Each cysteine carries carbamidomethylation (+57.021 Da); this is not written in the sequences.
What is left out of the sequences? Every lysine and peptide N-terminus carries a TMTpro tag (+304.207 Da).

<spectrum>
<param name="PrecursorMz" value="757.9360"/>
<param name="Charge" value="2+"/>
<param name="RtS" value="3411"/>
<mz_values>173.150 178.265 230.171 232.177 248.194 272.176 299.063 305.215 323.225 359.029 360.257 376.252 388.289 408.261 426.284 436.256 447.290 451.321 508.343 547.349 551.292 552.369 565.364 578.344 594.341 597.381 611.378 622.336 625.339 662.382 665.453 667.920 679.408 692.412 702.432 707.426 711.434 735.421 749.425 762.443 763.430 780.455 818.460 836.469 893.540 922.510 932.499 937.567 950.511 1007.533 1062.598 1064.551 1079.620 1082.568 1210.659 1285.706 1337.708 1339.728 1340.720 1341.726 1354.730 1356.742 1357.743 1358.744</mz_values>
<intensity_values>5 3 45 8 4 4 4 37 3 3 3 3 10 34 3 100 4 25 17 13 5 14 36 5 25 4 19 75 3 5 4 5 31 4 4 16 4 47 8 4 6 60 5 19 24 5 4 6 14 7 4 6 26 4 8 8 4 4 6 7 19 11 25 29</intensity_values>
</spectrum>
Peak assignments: 305.215 is cleaved tag; 408.261 is a1; 436.256 is b1; 451.321 is y1; 508.343 is y2; 565.364 is y3; 594.341 is a2; 622.336 is b2; 662.382 is y4-NH3; 679.408 is y4; 707.426 is a3; 735.421 is b3; 749.425 is precursor-NH3^2+; 762.443 is y5-H2O; 763.430 is y5-NH3; 780.455 is y5; 818.460 is b4-H2O; 836.469 is b4; 893.540 is y6; 932.499 is b5-H2O; 950.511 is b5; 1007.533 is b6; 1062.598 is y7-NH3; 1064.551 is b7; 1079.620 is y7
Candidates, best first:
* MWITNGGK, confident, 99%
Elemental formula: C56[13C]14H113N13[15N]4O17S; Monoisotopic mass: 1513.8572 Da; Intensity explained: 66%; Bonds covered: 7 of 7; Observed mass: 1513.857 Da; Order not fixed by the main ion series: none

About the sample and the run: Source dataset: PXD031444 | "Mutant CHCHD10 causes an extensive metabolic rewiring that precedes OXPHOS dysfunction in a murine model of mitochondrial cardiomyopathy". Organism(s): Mus musculus. Conditions of this sample: material: heart. Enzymatic digestion was performed using trypsin. Acquisition details: instrument Orbitrap Fusion Lumos, fragmentation HCD.